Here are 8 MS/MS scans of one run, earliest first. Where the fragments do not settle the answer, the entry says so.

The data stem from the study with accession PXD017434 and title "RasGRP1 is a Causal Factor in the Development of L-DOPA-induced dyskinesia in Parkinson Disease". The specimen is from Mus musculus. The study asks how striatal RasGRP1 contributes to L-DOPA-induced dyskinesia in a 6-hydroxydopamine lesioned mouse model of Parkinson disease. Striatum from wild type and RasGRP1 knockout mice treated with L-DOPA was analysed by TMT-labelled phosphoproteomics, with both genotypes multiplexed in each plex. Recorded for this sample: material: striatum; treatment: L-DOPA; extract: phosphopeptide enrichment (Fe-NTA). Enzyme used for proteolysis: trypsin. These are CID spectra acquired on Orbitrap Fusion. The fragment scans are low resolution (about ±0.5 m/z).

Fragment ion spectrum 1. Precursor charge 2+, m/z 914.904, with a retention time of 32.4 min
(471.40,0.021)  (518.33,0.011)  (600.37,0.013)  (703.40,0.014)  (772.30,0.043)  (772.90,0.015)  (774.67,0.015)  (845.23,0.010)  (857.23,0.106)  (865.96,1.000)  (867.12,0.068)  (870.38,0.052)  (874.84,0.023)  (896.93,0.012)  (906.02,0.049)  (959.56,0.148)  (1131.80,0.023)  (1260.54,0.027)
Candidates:
* [+229.1629]-TAS[+79.9663]EGDGGAAGGAGTAGGR [65%]
* [+229.1629]-T[+79.9663]ASEGDGGAAGGAGTAGGR [25%]
Annotated peaks under the best match: 471.40 b3-H3PO4, 518.33 y6, 600.37 b4-H3PO4, 772.30 b6-H3PO4, 865.96 prec-H3PO4++, 870.38 b6, 906.02 prec-H2O++, 959.56 y13, 1131.80 y15, 1260.54 y16

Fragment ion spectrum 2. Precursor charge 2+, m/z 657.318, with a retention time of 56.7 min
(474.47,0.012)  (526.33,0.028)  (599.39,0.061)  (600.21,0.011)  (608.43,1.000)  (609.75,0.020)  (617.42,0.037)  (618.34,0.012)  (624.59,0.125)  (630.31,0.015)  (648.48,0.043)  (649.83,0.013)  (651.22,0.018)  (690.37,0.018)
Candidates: unidentified

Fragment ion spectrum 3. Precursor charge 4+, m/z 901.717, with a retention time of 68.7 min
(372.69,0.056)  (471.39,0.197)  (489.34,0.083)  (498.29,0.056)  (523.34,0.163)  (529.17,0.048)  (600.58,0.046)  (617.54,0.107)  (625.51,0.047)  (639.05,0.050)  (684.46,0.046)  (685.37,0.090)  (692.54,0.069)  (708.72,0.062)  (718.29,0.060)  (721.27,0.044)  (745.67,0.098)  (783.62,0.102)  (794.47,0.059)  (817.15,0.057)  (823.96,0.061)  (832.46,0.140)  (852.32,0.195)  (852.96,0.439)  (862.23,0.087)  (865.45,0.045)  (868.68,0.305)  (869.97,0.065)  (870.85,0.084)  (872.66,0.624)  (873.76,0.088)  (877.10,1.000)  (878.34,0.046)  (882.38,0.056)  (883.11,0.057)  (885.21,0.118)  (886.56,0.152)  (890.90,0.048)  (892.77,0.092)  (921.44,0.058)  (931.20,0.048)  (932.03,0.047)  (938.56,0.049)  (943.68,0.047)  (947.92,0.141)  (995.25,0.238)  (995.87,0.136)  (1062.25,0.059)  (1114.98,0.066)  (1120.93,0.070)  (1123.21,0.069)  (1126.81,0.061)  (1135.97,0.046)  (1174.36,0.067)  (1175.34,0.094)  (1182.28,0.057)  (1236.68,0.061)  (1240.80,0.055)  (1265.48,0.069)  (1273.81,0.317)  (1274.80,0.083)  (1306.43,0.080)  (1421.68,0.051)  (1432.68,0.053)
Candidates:
* [+229.1629]-SHS[+79.9663]PTHTPTPETK[+229.1629]PPTEDELHQQIK[+229.1629] as its M+1 isotope [65%]
* [+229.1629]-S[+79.9663]HSPTHTPTPETK[+229.1629]PPTEDELHQQIK[+229.1629] as its M+1 isotope [15%]
* [+229.1629]-SHSPTHT[+79.9663]PTPETK[+229.1629]PPTEDELHQQIK[+229.1629] as its M+1 isotope [10%]
Annotated peaks under the best match: 471.39 y2-H2O, 489.34 y2, 523.34 b3-H3PO4, 600.58 y3-NH3, 617.54 y3, 685.37 y9++, 692.54 b11-H3PO4++, 718.29 b4, 745.67 y4, 832.46 y12++, 877.10 prec-H3PO4++++, 938.56 b6-H2O, 995.25 y22+++, 995.87 y6, 1273.81 y18++

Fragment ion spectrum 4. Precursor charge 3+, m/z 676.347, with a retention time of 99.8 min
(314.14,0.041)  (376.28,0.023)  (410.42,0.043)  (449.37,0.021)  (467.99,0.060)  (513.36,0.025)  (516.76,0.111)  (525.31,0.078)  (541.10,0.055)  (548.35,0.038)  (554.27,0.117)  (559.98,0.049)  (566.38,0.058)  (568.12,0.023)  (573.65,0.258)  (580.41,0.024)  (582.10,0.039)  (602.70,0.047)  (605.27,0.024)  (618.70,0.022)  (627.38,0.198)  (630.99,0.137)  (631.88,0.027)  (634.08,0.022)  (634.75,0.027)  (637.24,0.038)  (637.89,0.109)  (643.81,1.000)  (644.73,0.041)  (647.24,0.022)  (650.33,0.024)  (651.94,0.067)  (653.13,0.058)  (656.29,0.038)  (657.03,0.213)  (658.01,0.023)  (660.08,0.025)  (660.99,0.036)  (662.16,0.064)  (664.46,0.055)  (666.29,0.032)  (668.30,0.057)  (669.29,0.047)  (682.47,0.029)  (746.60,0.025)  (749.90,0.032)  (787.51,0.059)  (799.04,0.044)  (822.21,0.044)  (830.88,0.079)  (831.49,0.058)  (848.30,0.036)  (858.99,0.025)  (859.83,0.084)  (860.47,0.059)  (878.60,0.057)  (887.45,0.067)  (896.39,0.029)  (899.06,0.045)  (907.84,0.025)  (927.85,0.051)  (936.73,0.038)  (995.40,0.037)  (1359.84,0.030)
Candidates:
* [+229.1629]-K[+229.1629]YS[+79.9663]DVEVPASVTGH [98%]
Annotated peaks: 314.14 y3, 410.42 b3-H3PO4++, 467.99 b4-H3PO4++, 516.76 b4++, 554.27 y6-NH3, 582.10 b6-H3PO4++, 630.99 b6++, 643.81 prec-H3PO4+++, 668.30 y7, 858.99 b12-H3PO4++, 887.45 b13-H3PO4++, 896.39 y9, 936.73 b13++, 995.40 y10, 1359.84 b7

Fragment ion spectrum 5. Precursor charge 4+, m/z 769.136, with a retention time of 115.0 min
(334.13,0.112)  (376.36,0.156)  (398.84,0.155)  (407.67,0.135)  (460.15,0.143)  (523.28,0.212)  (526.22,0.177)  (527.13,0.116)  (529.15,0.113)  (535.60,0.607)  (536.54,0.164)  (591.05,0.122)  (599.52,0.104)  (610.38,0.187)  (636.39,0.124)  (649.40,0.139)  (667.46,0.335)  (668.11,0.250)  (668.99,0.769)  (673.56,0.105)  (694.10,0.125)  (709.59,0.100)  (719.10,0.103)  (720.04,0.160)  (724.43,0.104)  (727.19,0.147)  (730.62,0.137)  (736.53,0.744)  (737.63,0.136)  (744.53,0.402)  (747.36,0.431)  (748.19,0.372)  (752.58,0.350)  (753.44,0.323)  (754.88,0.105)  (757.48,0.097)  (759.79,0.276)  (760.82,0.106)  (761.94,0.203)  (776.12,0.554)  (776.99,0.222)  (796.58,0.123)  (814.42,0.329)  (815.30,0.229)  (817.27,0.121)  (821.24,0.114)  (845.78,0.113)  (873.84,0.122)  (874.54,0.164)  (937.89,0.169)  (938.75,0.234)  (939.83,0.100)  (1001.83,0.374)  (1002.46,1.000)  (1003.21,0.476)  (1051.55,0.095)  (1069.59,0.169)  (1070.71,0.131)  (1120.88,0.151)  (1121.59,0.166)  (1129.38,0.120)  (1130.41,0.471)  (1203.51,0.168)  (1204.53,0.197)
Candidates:
* [+229.1629]-TTS[+79.9663]FAESC[+57.0215]K[+229.1629]PVQQPSAFGSM[+15.9949]K[+229.1629] as its M+2 isotope [35%]
* [+229.1629]-TT[+79.9663]SFAESC[+57.0215]K[+229.1629]PVQQPSAFGSM[+15.9949]K[+229.1629] as its M+2 isotope [20%]
* [+229.1629]-TTSFAES[+79.9663]C[+57.0215]K[+229.1629]PVQQPSAFGSM[+15.9949]K[+229.1629] as its M+2 isotope [20%]
* [+229.1629]-T[+79.9663]TSFAESC[+57.0215]K[+229.1629]PVQQPSAFGSM[+15.9949]K[+229.1629] as its M+2 isotope [20%]
Annotated peaks under the best match: 376.36 y1, 523.28 y2, 535.60 y8++, 599.52 y9++ or b3, 610.38 y3, 649.40 y4-H2O, 667.46 y4, 709.59 y15+++, 727.19 b9-H3PO4++, 744.53 prec-H3PO4++++, 752.58 y16+++ or y12-H2O++, 776.12 b9++ or y17+++, 814.42 y5, 817.27 b5, 873.84 b11++, 937.89 b12++, 1002.46 b13++, 1051.55 y8-H2O, 1069.59 y8, 1070.71 y8 M+1

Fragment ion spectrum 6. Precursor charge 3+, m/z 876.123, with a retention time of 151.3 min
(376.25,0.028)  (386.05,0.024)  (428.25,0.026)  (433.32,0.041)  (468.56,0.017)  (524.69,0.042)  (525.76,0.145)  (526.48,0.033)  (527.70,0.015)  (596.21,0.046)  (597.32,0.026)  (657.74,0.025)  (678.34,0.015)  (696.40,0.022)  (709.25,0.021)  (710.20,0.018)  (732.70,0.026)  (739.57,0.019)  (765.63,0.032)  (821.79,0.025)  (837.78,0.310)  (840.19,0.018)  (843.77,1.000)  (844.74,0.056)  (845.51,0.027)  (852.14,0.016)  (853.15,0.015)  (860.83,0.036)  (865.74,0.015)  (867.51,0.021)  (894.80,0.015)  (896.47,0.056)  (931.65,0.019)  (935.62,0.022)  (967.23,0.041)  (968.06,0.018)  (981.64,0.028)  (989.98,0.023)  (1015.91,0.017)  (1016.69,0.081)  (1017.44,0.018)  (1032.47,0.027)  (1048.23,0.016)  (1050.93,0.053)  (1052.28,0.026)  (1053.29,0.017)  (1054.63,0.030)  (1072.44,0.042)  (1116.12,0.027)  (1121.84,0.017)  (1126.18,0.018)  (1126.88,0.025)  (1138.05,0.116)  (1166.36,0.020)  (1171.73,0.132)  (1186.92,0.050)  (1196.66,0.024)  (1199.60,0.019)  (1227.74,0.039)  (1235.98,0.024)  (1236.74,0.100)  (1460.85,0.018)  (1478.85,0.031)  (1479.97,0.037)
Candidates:
* [+229.1629]-TGMYVATLAGSQS[+79.9663]PK[+229.1629]PLMVH [35%]
* [+229.1629]-TGMYVAT[+79.9663]LAGSQSPK[+229.1629]PLMVH [20%]
Annotated peaks under the best match: 837.78 y13++ or b14++, 843.77 prec-H3PO4+++, 967.23 b15-H3PO4++, 1050.93 y7, 1072.44 b17-H3PO4++, 1138.05 b18-H3PO4++ or b9, 1186.92 b18++, 1478.85 b13-H3PO4

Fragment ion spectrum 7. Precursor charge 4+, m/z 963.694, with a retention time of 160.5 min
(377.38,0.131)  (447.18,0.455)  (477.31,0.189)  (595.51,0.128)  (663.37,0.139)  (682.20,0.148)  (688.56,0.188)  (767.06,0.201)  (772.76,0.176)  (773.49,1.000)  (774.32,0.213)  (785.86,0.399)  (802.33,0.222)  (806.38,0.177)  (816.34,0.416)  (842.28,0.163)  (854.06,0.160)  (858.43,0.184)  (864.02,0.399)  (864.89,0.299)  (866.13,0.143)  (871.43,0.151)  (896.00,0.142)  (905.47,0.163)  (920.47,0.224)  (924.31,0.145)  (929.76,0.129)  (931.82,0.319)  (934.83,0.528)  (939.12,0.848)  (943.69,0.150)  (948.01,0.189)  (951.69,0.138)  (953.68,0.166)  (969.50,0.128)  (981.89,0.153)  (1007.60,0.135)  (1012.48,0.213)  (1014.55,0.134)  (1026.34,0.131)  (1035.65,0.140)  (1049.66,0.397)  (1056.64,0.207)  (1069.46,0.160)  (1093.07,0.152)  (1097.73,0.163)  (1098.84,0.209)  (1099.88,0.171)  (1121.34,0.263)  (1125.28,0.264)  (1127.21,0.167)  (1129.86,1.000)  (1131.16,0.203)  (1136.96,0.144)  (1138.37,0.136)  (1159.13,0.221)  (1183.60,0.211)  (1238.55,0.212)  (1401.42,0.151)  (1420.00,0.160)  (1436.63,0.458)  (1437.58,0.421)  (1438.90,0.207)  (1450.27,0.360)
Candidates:
* [+229.1629]-EAEEQHPEAVNWEDRPST[+79.9663]PTILGYEVMEER as its M+1 isotope [55%]
* [+229.1629]-EAEEQHPEAVNWEDRPS[+79.9663]TPTILGYEVMEER as its M+1 isotope [25%]
Annotated peaks under the best match: 477.31 b6++, 663.37 y5, 816.34 b5, 939.12 prec-H3PO4++++, 1012.48 y8, 1238.55 y10, 1401.42 y23++, 1420.00 b22++, 1436.63 y12, 1437.58 y12 M+1

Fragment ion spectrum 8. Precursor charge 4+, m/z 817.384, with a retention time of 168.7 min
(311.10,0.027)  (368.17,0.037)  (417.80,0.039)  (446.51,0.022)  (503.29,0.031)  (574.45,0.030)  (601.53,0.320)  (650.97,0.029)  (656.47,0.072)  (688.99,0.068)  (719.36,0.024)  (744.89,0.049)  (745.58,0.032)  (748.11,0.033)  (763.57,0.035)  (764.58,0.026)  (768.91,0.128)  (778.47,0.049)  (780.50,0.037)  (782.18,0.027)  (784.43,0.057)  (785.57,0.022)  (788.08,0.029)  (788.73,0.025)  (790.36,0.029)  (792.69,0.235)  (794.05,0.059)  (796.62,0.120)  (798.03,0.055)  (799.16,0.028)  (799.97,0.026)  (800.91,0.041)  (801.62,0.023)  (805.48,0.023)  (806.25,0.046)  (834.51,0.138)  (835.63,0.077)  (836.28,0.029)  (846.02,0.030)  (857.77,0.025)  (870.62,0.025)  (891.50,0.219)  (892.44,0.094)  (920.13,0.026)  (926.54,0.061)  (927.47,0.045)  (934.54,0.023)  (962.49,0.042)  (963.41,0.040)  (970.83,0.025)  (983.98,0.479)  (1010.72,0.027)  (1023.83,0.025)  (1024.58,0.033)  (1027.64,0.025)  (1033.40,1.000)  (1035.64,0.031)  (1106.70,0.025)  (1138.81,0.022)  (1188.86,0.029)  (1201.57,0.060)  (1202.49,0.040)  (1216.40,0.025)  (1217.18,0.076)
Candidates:
* [+229.1629]-YAAS[+79.9663]DS[+79.9663]EPERDELLVPAAAGPYATVQR as its M+1 isotope [50%]
* [+229.1629]-Y[+79.9663]AAS[+79.9663]DSEPERDELLVPAAAGPYATVQR as its M+1 isotope [25%]
* [+229.1629]-Y[+79.9663]AASDS[+79.9663]EPERDELLVPAAAGPYATVQR as its M+1 isotope [15%]
Annotated peaks under the best match: 503.29 y4, 601.53 y12++, 650.97 y13++, 792.69 prec-H3PO4++++, 834.51 y7, 835.63 y7 M+1, 891.50 y8, 892.44 y8 M+1, 934.54 b14-H3PO4++, 962.49 y9, 1033.40 y10, 1201.57 y12, 1202.49 y12 M+1